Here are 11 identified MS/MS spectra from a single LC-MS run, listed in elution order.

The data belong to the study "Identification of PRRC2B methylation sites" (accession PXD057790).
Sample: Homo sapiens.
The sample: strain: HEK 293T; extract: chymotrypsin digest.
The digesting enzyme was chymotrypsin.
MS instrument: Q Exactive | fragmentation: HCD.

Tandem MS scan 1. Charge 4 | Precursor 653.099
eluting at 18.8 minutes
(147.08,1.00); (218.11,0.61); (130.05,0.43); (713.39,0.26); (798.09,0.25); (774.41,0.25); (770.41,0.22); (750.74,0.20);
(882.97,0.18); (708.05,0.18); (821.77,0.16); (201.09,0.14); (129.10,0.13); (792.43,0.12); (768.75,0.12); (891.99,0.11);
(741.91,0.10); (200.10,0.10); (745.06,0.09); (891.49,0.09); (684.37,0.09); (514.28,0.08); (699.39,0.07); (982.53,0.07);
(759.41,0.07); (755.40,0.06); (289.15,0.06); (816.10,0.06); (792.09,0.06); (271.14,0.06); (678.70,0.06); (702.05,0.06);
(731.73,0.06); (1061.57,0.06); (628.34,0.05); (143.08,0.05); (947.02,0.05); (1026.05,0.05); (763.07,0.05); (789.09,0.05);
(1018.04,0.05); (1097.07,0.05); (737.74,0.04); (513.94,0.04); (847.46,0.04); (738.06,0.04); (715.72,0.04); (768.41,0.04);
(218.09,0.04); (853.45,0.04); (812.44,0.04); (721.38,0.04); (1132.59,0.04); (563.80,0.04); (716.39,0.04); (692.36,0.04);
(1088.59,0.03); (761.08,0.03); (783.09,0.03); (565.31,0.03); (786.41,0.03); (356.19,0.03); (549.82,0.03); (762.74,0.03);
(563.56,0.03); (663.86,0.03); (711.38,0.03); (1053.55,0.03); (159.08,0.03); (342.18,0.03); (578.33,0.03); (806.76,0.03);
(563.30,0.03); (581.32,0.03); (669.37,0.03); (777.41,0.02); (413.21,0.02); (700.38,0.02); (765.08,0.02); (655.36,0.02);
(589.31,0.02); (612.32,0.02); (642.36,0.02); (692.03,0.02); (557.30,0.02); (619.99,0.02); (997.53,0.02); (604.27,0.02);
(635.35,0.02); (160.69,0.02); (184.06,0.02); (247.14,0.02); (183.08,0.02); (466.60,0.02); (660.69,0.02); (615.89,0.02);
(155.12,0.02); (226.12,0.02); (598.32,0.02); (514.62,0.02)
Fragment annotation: y1 (147.08), y2 (218.11), y3 (289.15), b6 (642.36), b10(2+) (549.82), b11(2+) (578.33), b13(2+) (635.35), b14(2+) (663.86), b15(2+) (713.39), b16(2+) (741.91), b17(2+) (770.41), b17(3+) (513.94), b19(2+) (847.46), b19(3+) (565.31), b20(2+) (882.97), b21(2+) (947.02), b22(3+) (660.69), b23(2+) (1026.05), b23(3+) (684.37), b24(2+) (1061.57), b24(3+) (708.05), b25(3+) (750.74), b26(3+) (774.41), b27(3+) (798.09), b28(3+) (821.77), y1-NH3 (130.05), y2-H2O (200.10), y2-NH3 (201.09), y3-H2O (271.14), y4-H2O (342.18), y25-NH3(2+) (1097.07), b12-NH3(2+) (598.32), int. AA (143.08), int. SA (159.08), int. PGA (226.12)
Match: KAAENKKKEAGGGGVGGPGAKSAAQAAAQ
Certainty: 0.99
Termini: one end was not made by the enzyme

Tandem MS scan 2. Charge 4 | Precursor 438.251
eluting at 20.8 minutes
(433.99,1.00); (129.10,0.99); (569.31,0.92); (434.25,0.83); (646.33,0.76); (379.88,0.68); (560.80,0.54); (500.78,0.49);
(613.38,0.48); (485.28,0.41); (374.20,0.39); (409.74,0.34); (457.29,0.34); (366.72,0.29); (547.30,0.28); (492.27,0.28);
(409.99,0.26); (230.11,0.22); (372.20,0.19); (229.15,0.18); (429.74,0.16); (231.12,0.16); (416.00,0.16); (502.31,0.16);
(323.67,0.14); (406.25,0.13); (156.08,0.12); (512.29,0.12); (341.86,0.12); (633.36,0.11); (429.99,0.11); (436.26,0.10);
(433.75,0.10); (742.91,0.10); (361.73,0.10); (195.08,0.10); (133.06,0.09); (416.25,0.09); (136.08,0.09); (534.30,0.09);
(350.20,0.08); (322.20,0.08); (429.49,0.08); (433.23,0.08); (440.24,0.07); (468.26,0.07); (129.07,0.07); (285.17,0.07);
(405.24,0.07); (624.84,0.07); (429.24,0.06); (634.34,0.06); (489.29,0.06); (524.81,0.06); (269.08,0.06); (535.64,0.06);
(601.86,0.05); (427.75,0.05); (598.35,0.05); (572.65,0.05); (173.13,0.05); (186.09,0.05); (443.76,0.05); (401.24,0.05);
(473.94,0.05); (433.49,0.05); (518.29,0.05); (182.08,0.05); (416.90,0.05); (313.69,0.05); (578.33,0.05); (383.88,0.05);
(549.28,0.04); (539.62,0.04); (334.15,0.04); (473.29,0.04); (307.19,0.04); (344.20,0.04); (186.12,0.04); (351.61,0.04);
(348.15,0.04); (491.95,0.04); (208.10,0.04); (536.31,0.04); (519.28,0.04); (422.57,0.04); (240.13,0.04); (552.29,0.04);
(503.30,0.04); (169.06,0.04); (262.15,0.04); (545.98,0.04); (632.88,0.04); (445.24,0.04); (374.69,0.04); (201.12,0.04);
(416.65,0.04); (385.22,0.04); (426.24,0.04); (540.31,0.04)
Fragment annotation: y1 (133.06), y5(2+) (322.20), y7(2+) (436.26), y8(2+) (500.78), y9(2+) (569.31), y9(3+) (379.88), y10(2+) (633.36), y10(3+) (422.57), b2 (129.07), b3 (285.17), b4 (372.20), b5 (485.28), b6 (613.38), b6(2+) (307.19), b8(2+) (440.24), b12(3+) (473.94), y5-NH3(2+) (313.69), y7-NH3(2+) (427.75), y8-NH3(2+) (492.27), y9-NH3(2+) (560.80), y10-NH3(2+) (624.84), b5-NH3 (468.26), b7-H2O(2+) (366.72), a4 (344.20), a5 (457.29), parent-H2O(4+) (433.75), parent-NH3(4+) (433.99), int. SI-CO (173.13), int. SI (201.12), int. VER (385.22), parent-NH3(4+) isotope (434.25)
Match: GARSIKHEVERRVVN
Certainty: 0.99
Termini: one end was not made by the enzyme

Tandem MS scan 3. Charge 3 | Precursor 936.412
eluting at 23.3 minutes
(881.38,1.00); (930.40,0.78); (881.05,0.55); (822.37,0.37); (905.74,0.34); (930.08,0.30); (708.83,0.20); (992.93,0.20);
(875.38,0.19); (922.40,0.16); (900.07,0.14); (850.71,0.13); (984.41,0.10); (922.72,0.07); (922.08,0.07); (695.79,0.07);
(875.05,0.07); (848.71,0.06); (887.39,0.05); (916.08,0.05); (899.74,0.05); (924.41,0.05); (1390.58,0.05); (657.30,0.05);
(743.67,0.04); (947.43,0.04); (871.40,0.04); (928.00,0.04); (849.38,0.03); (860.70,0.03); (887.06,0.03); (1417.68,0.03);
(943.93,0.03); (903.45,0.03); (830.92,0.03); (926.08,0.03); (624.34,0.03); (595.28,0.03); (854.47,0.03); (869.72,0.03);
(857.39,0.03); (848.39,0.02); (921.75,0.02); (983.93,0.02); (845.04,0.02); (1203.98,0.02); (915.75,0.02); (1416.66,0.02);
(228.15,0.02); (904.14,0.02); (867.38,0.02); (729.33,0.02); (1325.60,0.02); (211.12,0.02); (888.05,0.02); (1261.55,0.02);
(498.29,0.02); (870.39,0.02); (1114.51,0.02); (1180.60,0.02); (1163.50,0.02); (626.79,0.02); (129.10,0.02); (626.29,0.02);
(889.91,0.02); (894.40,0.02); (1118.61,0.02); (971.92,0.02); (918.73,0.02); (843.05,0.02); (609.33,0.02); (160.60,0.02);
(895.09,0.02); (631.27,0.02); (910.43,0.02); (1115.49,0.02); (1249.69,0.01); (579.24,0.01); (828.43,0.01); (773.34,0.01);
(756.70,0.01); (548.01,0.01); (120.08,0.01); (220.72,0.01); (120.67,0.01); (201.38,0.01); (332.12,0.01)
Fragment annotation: y6 (579.24), y8 (822.37), y11 (1163.50), y13 (1416.66), y13(2+) (708.83), y14(2+) (773.34), b2 (228.15), b4 (498.29), b10 (1261.55), b10(2+) (631.27), b11 (1390.58), b11(2+) (695.79), b16(2+) (992.93), b18(2+) (1114.51), b2-NH3 (211.12), b16-H2O(2+) (983.93), b16-NH3(2+) (984.41), parent-H2O(3+) (930.08), parent-NH3(3+) (930.40), int. PRPED (595.28), Imm-F (120.08), y13 isotope (1417.68)
Match: ARRNSC(cam)NQC(cam)NEPRPEDSRPSGGDF at M+1
Certainty: 0.90

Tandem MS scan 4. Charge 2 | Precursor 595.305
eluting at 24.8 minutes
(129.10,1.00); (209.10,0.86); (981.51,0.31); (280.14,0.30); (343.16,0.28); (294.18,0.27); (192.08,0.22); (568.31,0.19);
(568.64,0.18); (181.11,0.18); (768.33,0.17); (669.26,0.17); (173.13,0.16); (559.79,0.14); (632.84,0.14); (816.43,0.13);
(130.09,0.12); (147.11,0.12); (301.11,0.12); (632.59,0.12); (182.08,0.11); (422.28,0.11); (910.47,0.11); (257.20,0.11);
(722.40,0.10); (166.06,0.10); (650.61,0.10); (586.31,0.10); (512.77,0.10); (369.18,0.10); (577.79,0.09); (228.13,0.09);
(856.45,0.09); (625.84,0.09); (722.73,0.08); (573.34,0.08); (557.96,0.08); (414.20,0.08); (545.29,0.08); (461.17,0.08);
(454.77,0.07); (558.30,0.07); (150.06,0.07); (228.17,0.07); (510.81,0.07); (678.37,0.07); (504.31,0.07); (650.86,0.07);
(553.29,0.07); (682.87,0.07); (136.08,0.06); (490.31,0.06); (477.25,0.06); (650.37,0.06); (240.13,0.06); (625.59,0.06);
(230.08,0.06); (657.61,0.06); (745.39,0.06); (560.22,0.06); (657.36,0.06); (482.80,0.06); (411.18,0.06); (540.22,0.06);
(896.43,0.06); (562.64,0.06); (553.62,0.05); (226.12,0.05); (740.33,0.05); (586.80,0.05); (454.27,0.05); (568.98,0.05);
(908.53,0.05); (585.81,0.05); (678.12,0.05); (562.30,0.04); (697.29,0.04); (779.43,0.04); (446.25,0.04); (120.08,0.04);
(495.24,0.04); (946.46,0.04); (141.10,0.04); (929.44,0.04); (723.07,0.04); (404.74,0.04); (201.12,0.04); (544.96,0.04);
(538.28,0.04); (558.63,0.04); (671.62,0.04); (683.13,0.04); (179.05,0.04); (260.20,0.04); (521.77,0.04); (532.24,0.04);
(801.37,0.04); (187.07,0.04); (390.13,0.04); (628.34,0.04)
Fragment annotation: y2 (294.18), y3 (422.28), y6 (779.43), y7 (910.47), y8 (981.51), y9(2+) (559.79), b2 (209.10), b3 (280.14), b4 (411.18), b5 (540.22), b6 (669.26), b7 (768.33), b8 (896.43), b9(2+) (512.77), a2 (181.11), a7 (740.33), int. MEE (390.13), Imm-F (120.08)
Match: AHAMEEVKKF
Certainty: 0.99
Termini: one end was not made by the enzyme

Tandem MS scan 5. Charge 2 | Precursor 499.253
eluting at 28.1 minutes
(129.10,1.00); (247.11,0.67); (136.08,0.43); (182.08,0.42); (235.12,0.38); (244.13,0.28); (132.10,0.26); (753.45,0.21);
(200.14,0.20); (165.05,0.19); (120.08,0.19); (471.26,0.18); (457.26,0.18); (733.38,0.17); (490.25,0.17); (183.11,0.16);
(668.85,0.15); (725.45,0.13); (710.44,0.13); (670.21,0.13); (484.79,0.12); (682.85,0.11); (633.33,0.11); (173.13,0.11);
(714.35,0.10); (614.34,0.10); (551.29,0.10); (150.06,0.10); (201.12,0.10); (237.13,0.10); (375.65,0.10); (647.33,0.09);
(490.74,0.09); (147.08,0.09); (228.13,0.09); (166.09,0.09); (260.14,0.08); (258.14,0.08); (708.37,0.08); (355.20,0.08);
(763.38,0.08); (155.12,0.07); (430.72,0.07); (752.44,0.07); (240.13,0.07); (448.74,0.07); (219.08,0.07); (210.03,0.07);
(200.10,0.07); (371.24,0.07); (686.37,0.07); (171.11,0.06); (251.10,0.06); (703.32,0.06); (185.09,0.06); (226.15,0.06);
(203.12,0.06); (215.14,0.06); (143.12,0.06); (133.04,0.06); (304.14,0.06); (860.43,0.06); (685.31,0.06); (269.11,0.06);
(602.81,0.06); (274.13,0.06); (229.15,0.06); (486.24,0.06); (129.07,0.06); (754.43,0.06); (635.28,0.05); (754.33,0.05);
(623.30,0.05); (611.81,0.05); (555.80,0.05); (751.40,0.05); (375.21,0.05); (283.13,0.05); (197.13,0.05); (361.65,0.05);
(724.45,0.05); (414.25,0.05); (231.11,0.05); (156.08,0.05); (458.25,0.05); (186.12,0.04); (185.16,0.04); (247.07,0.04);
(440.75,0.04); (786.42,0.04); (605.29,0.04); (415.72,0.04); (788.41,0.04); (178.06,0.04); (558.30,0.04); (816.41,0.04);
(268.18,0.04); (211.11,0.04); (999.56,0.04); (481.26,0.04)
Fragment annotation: y1 (150.06), y2 (247.11), y3 (375.21), y7 (763.38), y8 (860.43), y8(2+) (430.72), b2 (235.12), b6 (623.30), b7 (751.40), b3-H2O (304.14), b6-H2O (605.29), b7-H2O (733.38), b8-H2O(2+) (415.72), parent-H2O(2+) (490.25), parent-NH3(2+) (490.74)
Match: HPSGLMKPM
Certainty: 0.98
Termini: one end was not made by the enzyme

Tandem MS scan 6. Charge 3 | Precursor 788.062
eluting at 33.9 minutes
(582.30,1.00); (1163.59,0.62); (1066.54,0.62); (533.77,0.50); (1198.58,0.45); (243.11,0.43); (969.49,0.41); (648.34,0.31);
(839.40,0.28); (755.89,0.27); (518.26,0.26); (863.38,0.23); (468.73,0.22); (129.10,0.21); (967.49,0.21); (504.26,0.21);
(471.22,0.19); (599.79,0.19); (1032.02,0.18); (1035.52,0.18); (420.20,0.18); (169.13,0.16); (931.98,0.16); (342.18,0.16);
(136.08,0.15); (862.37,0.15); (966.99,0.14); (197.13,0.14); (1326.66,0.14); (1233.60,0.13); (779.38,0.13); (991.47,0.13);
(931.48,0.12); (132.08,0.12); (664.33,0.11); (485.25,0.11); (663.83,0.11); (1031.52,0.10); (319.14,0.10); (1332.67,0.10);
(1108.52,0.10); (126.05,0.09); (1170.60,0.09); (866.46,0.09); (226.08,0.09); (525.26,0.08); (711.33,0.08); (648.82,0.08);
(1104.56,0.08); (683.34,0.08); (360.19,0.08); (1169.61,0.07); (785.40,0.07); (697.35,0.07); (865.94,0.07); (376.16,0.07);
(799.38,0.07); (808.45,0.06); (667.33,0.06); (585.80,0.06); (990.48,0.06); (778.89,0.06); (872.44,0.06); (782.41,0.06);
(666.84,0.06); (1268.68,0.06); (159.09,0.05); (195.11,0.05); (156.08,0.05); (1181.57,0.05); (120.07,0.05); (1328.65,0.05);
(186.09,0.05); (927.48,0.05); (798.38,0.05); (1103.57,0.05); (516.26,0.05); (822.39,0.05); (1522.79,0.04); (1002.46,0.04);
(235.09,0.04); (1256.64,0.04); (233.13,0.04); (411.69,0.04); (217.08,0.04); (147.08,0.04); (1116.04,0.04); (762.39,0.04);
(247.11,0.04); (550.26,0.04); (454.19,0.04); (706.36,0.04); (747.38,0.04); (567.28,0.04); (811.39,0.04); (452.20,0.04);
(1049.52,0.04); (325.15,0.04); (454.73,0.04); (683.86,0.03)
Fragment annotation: y5 (648.34), y6 (785.40), y7 (872.44), y8 (969.49), y8(2+) (485.25), y9 (1066.54), y9(2+) (533.77), y10 (1163.59), y10(2+) (582.30), y11 (1326.66), y11(2+) (663.83), b4 (525.26), b5 (711.33), b6 (839.40), b6(2+) (420.20), b7(2+) (468.73), b8 (1035.52), b8(2+) (518.26), b9 (1198.58), b9(2+) (599.79), y9-NH3 (1049.52), y18-NH3(2+) (1108.52), b3-NH3(2+) (186.09), b6-NH3(2+) (411.69), a5 (683.34), int. PV-CO (169.13), int. PP (195.11), int. PV (197.13), int. PVY (360.19), int. QHW (452.20), int. PPPSH (516.26), Imm-Y (136.08), Imm-W (159.09), y11(2+) isotope (664.33)
Match: KMQHWQPVYPPPSHPQRTF at M+1
Certainty: 0.99

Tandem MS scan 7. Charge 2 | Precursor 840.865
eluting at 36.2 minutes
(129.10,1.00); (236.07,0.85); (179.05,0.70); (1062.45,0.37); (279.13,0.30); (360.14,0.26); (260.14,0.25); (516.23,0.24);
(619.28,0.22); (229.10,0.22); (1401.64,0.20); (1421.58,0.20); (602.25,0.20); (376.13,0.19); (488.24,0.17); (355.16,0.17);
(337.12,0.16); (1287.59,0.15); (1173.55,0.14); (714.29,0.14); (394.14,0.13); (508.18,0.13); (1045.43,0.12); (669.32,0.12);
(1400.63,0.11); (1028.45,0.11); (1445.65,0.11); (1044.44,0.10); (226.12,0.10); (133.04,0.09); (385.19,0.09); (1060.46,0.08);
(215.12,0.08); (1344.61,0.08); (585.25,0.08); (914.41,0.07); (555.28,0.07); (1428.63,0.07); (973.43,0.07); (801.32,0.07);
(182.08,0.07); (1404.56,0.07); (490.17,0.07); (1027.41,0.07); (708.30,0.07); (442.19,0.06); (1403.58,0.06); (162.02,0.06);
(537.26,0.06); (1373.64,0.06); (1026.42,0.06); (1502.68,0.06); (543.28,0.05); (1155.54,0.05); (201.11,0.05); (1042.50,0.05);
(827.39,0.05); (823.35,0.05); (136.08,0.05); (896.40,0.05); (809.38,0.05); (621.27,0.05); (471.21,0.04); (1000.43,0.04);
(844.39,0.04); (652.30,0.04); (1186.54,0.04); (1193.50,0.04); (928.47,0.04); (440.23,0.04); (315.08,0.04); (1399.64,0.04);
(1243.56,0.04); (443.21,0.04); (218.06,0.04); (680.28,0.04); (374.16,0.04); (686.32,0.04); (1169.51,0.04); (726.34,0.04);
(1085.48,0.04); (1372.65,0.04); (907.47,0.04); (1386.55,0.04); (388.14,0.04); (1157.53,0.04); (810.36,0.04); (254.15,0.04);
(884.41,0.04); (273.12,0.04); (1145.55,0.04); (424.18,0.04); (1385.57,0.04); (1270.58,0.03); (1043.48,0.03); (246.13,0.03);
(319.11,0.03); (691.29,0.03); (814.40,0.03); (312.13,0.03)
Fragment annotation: y1 (179.05), y2 (236.07), y3 (337.12), y4 (394.14), y5 (508.18), y6 (621.27), y7 (708.30), y10 (1062.45), y11 (1193.50), y13 (1421.58), b2 (260.14), b4 (488.24), b5 (619.28), b7 (844.39), b8 (973.43), b9 (1060.46), b10 (1173.55), b11 (1287.59), b12 (1344.61), b13 (1445.65), b14 (1502.68), y2-H2O (218.06), y3-H2O (319.11), y4-H2O (376.13), y5-H2O (490.17), y10-H2O (1044.44), y10-NH3 (1045.43), y13-H2O (1403.58), y13-NH3 (1404.56), b4-NH3 (471.21), b5-NH3 (602.25), b10-H2O (1155.54), b13-NH3 (1428.63), a10 (1145.55), int. PM-CO (201.11), int. PQ (226.12), int. PM (229.10), int. NGT (273.12), int. PQE (355.16), int. PMM (360.14), int. PQES (442.19), int. PQESL (555.28), int. PMMPQ (585.25), int. PQESLN (669.32), int. PMMPQE (714.29), Imm-C(cam) (133.04)
Match: MKPMMPQESLNGTGC(cam)
Certainty: 0.95
Termini: one end was not made by the enzyme

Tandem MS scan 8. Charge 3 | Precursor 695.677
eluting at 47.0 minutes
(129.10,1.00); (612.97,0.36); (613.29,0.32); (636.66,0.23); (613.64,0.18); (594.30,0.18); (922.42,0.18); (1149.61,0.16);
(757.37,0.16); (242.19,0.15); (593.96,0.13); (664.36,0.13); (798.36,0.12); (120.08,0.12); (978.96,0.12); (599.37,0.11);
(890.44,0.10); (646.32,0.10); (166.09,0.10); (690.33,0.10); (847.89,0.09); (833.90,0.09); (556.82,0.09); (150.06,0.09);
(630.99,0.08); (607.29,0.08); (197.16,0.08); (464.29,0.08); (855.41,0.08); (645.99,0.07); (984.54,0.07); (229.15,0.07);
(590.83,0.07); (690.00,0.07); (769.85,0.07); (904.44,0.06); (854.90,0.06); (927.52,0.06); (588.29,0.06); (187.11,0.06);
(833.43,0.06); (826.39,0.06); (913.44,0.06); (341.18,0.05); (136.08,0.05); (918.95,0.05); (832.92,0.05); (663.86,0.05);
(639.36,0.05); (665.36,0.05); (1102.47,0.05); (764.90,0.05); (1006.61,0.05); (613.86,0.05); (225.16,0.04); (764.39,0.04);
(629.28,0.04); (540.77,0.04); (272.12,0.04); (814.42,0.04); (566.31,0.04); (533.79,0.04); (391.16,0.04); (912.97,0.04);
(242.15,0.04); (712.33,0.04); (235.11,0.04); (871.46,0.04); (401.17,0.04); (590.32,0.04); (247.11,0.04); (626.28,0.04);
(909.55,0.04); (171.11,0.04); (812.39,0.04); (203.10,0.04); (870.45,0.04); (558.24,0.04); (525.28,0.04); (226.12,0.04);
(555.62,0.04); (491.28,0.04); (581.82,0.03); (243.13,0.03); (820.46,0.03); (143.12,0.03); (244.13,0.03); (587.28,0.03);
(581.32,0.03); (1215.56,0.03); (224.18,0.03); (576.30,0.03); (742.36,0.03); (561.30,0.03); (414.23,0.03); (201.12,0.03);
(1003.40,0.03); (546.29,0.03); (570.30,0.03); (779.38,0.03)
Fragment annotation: y1 (150.06), y5 (558.24), y8 (1003.40), y9 (1102.47), y10 (1215.56), y16(2+) (922.42), y17(2+) (978.96), b2 (242.19), b4 (414.23), b7 (757.37), b8 (870.45), b13(2+) (764.39), b14(2+) (832.92), b15(2+) (890.44), b16(2+) (918.95), b2-H2O (224.18), b2-NH3 (225.16), parent-NH3(3+) (690.00), parent-NH3(3+) isotope (690.33), b13(2+) isotope (764.90), b14(2+) isotope (833.43), b8 isotope (871.46)
Match: KLGDDIDLIVRC(cam)EHDGVM
Certainty: 0.99
Termini: one end was not made by the enzyme

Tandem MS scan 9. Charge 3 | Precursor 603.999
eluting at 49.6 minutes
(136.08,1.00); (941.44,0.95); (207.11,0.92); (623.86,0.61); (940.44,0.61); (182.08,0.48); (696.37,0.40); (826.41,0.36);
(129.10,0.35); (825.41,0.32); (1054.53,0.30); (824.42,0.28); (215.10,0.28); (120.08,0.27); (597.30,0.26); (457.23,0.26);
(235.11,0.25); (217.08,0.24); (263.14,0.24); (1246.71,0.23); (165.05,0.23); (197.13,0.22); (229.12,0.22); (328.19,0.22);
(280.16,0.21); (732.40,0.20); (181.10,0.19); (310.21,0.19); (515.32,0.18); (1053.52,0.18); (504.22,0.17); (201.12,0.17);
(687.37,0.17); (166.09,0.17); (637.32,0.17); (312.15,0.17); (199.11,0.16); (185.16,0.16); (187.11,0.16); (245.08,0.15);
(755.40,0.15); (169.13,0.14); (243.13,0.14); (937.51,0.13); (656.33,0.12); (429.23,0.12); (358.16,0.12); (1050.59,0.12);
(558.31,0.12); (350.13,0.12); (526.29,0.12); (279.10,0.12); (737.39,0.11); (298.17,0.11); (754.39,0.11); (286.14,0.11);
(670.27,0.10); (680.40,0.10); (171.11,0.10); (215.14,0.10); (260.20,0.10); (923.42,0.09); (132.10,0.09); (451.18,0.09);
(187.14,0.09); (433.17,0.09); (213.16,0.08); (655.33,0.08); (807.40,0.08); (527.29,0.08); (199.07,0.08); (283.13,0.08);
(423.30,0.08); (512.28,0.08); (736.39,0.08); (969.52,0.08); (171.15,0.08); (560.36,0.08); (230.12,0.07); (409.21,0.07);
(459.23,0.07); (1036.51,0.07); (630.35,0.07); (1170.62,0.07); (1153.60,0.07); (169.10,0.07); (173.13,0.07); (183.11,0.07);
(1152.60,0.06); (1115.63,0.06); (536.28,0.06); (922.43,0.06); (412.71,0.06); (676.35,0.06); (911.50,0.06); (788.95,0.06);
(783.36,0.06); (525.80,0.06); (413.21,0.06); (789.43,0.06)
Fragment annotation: y1 (132.10), y2 (260.20), y5 (515.32), y6 (630.35), y7 (687.37), y8 (824.42), y8(2+) (412.71), y9 (937.51), y10 (1050.59), y10(2+) (525.80), y12 (1246.71), y12(2+) (623.86), y13(2+) (680.40), b2 (235.11), b3 (350.13), b4 (451.18), y8-NH3 (807.40), b4-H2O (433.17), a2 (207.11), int. LPV (310.21), int. LPVL (423.30), int. PVLIH (560.36), Imm-Y (136.08)
Match: AYDTLPVLIHGN(deam)GPTKL
Certainty: 0.99

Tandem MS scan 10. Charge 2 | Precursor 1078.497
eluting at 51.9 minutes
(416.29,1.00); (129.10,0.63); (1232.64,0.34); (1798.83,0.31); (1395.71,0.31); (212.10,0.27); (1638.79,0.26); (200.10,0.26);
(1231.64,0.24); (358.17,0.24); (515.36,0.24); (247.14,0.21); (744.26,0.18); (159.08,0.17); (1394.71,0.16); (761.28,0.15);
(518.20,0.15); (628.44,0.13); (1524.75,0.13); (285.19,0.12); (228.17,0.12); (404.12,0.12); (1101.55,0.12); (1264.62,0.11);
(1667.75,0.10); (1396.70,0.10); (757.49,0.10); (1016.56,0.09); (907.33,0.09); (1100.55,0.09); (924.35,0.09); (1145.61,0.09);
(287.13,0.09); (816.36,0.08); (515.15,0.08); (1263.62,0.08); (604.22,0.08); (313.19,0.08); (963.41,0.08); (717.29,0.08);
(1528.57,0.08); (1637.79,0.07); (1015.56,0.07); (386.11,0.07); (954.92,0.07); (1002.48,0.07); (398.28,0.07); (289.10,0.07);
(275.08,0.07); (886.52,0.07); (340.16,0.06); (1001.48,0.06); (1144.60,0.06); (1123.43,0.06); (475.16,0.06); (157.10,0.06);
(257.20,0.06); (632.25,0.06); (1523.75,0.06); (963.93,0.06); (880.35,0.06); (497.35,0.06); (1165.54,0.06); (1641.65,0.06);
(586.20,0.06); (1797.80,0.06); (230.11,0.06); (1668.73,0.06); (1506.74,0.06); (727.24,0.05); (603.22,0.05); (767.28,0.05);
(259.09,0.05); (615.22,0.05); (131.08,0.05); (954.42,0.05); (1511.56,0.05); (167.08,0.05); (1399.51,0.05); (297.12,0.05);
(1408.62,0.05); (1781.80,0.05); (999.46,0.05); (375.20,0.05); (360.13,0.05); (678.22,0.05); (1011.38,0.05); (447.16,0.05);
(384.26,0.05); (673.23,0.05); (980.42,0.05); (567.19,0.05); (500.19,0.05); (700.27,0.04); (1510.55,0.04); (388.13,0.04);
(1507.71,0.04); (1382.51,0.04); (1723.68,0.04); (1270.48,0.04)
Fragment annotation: y4 (416.29), y5 (515.36), y6 (628.44), y7 (757.49), y8 (886.52), y9 (1015.56), y10 (1144.60), y11 (1231.64), y12 (1394.71), y13 (1523.75), y14 (1637.79), y15 (1797.80), b2 (159.08), b3 (230.11), b4 (358.17), b5 (518.20), b6 (632.25), b7 (761.28), b8 (924.35), b9 (1011.38), y4-H2O (398.28), y13-NH3 (1506.74), y16-H2O(2+) (954.42), y16-NH3(2+) (954.92), b3-H2O (212.10), b4-H2O (340.16), b5-H2O (500.19), b6-NH3 (615.22), b7-NH3 (744.26), b8-NH3 (907.33), b13-NH3 (1510.55), a2 (131.08), int. VKG (285.19), int. SAQ (287.13), int. AQC(cam) (360.13), int. VKGV (384.26), int. C(cam)NE-H2O (386.11), int. EEE (388.13), int. C(cam)NE (404.12), int. SAQC(cam) (447.16), int. SEEE (475.16), int. C(cam)NEY (567.19), y9 isotope (1016.56), y10 isotope (1145.61), y11 isotope (1232.64), y12 isotope (1395.71), b13-NH3 isotope (1511.56), y13 isotope (1524.75), y14 isotope (1638.79)
Match: ASAQC(cam)NEYSEEEELVKGVL at M+1
Certainty: 0.99

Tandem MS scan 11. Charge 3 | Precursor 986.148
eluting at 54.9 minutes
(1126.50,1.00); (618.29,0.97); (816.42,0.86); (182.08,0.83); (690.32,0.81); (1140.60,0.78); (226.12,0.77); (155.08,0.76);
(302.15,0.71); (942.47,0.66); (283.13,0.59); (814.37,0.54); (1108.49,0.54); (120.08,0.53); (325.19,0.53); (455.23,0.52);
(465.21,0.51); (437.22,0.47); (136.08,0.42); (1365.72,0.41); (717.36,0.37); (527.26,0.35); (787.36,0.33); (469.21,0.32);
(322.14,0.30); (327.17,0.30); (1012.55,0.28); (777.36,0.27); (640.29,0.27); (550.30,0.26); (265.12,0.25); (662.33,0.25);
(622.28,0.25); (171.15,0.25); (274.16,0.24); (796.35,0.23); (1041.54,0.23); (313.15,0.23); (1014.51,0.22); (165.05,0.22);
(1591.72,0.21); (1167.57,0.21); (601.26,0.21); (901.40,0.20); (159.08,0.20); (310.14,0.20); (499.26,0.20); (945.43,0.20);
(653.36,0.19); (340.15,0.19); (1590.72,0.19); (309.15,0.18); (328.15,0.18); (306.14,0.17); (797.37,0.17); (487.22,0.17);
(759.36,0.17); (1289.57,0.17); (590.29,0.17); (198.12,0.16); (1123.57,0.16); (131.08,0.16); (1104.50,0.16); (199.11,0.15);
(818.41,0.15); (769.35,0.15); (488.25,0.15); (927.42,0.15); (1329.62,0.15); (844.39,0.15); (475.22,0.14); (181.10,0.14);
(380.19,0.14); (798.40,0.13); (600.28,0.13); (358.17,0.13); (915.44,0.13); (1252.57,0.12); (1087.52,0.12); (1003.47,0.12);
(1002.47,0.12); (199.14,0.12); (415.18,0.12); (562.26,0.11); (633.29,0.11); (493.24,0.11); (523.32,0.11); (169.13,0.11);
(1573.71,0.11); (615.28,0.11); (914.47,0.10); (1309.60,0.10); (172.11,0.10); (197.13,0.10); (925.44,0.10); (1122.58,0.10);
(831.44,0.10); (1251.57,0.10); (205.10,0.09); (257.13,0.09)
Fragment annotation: y1 (182.08), y2 (283.13), y3 (340.15), y4 (487.22), y7 (814.37), y8 (901.40), y11 (1126.50), y12 (1289.57), y15 (1590.72), b2 (199.14), b6 (653.36), b7 (816.42), b9 (1012.55), b10 (1140.60), b13 (1365.72), y2-H2O (265.12), y3-H2O (322.14), y4-H2O (469.21), y7-H2O (796.35), y11-H2O (1108.49), b10-H2O (1122.58), b10-NH3 (1123.57), a2 (171.15), int. PGA (226.12), int. PGF (302.15), int. FGT (306.14), int. PTQ-H2O (309.15), int. PGAS (313.15), int. PVQ (325.19), int. PTQ (327.17), int. TQQ (358.17), int. PGAPG (380.19), int. SPTE (415.18), int. PTQQ (455.23), int. PGFY (465.21), int. PTEF (475.22), int. QYPV (488.25), int. PGAPGF (527.26), int. PVQPGA (550.30), int. PTQQY (618.29), int. PTEFGT (633.29), Imm-F (120.08), Imm-Y (136.08), y15 isotope (1591.72)
Match: VVPTQQYPVQPGAPGFYPGASPTEFGTY at M+1
Certainty: 0.99